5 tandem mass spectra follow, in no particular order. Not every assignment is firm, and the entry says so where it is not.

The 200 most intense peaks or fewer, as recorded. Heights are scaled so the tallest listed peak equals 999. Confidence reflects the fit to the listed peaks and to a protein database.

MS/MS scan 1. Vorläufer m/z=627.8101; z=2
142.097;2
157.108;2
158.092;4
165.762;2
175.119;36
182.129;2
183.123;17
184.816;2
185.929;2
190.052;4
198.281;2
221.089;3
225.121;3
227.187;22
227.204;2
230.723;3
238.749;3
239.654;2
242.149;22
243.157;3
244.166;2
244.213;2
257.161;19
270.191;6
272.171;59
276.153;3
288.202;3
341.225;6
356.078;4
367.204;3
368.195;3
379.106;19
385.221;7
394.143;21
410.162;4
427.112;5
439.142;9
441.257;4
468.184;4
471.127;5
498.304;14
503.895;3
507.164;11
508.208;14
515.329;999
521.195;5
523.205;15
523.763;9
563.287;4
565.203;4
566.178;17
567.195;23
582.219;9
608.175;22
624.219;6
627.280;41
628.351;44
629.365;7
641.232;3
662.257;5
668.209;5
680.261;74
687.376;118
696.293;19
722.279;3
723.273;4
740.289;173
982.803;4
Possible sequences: no confident match

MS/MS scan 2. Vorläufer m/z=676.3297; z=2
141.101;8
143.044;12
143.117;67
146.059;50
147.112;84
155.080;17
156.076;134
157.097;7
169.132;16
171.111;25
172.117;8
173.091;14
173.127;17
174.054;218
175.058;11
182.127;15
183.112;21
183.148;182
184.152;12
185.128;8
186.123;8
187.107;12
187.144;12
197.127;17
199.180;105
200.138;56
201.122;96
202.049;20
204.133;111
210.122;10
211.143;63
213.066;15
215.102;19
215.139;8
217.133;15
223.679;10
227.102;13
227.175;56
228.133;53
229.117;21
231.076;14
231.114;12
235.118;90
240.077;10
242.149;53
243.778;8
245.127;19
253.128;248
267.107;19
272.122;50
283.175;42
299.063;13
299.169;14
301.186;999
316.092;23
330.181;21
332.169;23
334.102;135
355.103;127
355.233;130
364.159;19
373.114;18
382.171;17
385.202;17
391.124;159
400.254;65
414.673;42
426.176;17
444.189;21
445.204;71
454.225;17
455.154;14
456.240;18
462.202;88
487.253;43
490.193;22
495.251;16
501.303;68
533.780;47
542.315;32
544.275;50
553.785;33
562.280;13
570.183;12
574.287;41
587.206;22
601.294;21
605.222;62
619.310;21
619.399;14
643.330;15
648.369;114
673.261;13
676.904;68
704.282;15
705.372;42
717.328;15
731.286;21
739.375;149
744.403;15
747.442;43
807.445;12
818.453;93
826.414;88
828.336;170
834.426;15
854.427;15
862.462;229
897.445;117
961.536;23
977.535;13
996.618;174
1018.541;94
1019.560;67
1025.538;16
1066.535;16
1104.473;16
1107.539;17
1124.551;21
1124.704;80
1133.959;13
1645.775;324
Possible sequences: {"DW(+31.99)GVDVFTVPGK": "probable, 90%"}
Calculated mass: 1350.6456 Da; Protein's organism: Escherichia coli
Labelled peaks: 147.112 is y1 | 186.123 is y2-H2O | 187.107 is y2-NH3 | 204.133 is y2 | 272.122 is int. GVD | 283.175 is y3-H2O | 301.186 is y3 | 316.092 is b2-H2O | 334.102 is b2 | 373.114 is b3-H2O | 391.124 is b3 | 400.254 is y4 | 490.193 is b4 | 501.303 is y5 | 587.206 is b5-H2O | 605.222 is b5 | 648.369 is y6 | 704.282 is b6 | 747.442 is y7 | 862.462 is y8 | 961.536 is y9 | 1018.541 is y10

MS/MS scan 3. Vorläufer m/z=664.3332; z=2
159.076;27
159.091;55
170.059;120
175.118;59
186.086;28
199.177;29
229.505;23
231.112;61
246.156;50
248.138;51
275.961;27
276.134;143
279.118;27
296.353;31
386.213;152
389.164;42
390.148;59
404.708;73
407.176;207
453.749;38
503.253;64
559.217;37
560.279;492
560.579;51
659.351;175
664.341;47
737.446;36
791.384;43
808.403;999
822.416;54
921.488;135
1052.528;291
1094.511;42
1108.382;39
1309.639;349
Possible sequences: {"QFMLPTSHPNR": "confident, 99%"}
Calculated mass: 1326.6503 Da; Protein's organism: Homo sapiens
Labelled peaks: 175.118 is y1 | 248.138 is a2 | 276.134 is b2 | 279.118 is int. FM | 386.213 is y3 | 389.164 is b3-H2O | 390.148 is b3-NH3 | 404.708 is y7++ | 407.176 is b3 | 791.384 is y7-NH3 | 808.403 is y7 | 921.488 is y8 | 1052.528 is y9

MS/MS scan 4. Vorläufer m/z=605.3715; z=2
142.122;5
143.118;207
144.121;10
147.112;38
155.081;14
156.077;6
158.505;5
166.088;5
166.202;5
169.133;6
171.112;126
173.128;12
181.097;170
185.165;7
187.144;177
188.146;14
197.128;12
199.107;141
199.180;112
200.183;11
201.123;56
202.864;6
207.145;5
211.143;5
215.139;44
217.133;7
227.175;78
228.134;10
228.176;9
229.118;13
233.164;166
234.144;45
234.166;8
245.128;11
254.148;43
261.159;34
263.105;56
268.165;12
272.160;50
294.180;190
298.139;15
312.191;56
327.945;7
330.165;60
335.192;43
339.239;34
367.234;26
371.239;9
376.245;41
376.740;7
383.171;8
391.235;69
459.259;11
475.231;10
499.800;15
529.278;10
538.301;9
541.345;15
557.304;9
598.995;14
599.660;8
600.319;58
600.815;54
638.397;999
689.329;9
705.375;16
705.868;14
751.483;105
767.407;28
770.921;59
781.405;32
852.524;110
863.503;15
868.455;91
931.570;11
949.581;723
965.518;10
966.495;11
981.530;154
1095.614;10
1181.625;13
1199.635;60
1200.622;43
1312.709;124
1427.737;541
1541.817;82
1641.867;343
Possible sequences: {"FIPTIPGLVPR": "confident, 99%"}
Calculated mass: 1208.7281 Da; Protein's organism: Homo sapiens
Labelled peaks: 233.164 is a2 | 234.166 is a2 isotope | 261.159 is b2 | 268.165 is int. IPG | 294.180 is int. IPT-H2O | 312.191 is int. IPT | 367.234 is int. PGLV | 371.239 is y3 | 376.245 is y7++ | 459.259 is b4 | 541.345 is y5 | 638.397 is y6 | 751.483 is y7 | 852.524 is y8 | 931.570 is y9-H2O | 949.581 is y9

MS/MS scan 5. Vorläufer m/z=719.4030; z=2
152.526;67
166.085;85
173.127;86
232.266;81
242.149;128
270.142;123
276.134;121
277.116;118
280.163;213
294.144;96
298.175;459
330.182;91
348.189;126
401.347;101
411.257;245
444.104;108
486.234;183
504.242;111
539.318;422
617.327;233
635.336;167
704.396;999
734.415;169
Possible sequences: {"SSLSFLVPSLLQF": "probable, 90%"}
Calculated mass: 1436.7915 Da; Protein's organism: Homo sapiens
Labelled peaks: 166.085 is y1 | 242.149 is int. LQ | 270.142 is b3-H2O | 276.134 is y2-H2O | 277.116 is y2-NH3 | 280.163 is int. PSL-H2O | 294.144 is y2 | 298.175 is int. PSL | 330.182 is int. LSF-H2O | 348.189 is int. LSF | 411.257 is int. PSLL | 504.242 is b5-H2O | 539.318 is int. PSLLQ | 617.327 is b6-H2O | 635.336 is b6 | 704.396 is y6 | 734.415 is b7

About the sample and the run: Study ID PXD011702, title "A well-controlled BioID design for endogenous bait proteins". Sample: Homo sapiens. The peptides result from digestion with trypsin. Data acquired on Q Exactive. Note that fragments of known charge are reported as if singly charged.